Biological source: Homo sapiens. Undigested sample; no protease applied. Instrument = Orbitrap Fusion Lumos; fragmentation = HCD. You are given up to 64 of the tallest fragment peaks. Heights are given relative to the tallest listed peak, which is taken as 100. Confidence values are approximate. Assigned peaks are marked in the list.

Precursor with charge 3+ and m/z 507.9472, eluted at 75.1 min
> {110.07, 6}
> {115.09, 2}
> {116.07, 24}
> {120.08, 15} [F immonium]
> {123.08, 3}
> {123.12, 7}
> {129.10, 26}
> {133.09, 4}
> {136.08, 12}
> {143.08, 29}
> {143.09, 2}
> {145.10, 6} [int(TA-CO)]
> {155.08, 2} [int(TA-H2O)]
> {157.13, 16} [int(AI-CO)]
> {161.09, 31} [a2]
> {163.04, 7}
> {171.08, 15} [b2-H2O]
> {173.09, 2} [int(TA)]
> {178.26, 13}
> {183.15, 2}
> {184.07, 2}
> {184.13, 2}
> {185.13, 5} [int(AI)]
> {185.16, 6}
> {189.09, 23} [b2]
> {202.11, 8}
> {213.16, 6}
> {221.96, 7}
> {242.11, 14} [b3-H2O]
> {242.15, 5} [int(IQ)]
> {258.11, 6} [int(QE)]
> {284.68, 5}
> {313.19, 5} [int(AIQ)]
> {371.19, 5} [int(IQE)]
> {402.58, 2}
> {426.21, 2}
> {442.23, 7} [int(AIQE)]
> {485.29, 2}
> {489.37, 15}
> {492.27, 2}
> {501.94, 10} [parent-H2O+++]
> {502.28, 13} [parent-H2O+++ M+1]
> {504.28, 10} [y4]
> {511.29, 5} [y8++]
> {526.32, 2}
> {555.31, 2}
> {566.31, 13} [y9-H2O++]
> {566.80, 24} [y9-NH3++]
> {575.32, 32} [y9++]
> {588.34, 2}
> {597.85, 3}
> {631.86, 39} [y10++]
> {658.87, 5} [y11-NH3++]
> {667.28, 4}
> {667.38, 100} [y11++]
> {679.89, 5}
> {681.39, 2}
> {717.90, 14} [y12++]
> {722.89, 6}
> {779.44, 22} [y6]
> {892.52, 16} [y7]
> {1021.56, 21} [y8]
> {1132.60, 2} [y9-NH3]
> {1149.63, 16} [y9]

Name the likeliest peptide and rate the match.
STAIQELFKRISE
How sure: confident

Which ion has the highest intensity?
Peak m/z 667.38 -> y11++: the last 11 residues (AIQELFKRISE), charge 2+.